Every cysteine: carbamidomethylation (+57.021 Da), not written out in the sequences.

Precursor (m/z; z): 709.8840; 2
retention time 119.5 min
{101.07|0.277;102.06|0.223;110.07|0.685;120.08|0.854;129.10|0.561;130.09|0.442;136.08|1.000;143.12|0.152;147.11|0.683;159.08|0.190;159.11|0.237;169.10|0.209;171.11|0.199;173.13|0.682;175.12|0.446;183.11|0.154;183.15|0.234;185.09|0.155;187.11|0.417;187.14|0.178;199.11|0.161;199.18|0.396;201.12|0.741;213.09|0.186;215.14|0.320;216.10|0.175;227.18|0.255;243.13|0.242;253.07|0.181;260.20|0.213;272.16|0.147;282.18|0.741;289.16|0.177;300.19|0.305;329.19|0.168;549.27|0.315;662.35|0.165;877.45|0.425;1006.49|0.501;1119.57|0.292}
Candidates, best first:
- VSLLESQICELK [99%]
Modifications: only the fixed ones | Elemental formula: C61H107N15O21S | Monoisotopic mass: 1417.7487 Da | Precursor error: +3.4 ppm | Bonds covered: 8 of 11 | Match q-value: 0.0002 | Source protein: HoloCentric chromosome binding Protein (hcp-1, O76447) | Residues the ladder does not order: V1-S2, S6-Q7, C9-E10
Fragment annotation: 147.11 = y1; 260.20 = y2; 549.27 = y4; 662.35 = y5; 877.45 = y7; 1006.49 = y8; 1119.57 = y9; 187.11 = b2; 300.19 = b3; 129.10 = y1-H2O; 130.09 = y1-NH3; 169.10 = b2-H2O; 282.18 = b3-H2O; 159.11 = a2; 101.07 = Imm-Q; 102.06 = Imm-E

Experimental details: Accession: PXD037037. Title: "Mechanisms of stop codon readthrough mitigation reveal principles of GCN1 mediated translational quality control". Species listed for the study: Caenorhabditis elegans and Homo sapiens. Cleaved with trypsin. MS instrument: Q Exactive HF | fragmentation: HCD.